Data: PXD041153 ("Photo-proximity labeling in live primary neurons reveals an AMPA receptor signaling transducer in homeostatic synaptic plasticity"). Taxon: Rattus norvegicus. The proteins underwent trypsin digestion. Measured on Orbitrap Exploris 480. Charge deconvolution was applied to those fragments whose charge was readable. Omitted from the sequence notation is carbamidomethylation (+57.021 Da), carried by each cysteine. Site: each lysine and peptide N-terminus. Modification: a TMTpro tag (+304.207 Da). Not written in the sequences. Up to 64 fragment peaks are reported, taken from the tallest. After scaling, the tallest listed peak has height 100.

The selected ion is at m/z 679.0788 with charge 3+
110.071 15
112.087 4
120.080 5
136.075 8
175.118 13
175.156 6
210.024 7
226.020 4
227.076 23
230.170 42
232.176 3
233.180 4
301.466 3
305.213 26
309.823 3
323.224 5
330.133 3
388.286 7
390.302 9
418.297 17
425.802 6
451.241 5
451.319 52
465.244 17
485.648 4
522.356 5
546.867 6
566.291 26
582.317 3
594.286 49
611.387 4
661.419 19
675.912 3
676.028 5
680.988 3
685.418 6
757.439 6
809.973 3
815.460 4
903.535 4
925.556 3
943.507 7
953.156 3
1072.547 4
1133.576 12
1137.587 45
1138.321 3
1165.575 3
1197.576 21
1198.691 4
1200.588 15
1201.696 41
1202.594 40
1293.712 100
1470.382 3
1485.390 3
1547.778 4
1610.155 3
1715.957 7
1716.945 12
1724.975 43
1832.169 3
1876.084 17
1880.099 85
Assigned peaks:
136.075,immonium Y
305.213,cleaved tag
390.302,a1
418.297,b1
425.802,b2^2+
451.319,y1
522.356,y2
546.867,b4^2+
611.387,b5^2+
675.912,b6^2+
685.418,y3
757.439,b7^2+
943.507,y5
1072.547,y6
Shortlist:
1) IKIEEEYAK (fairly high, 90%)
Mods: only the fixed ones | Chemical formula: C75[13C]21H158N14[15N]6O26 | Calculated mass: 2034.2183 Da | Precursor mass error: -1.8 ppm | Protein: Growth arrest-specific protein 7 (Gas7, O55148) | Residues: 190-198 | Precursor neutral mass: 2034.215 Da | Order taken from the database: none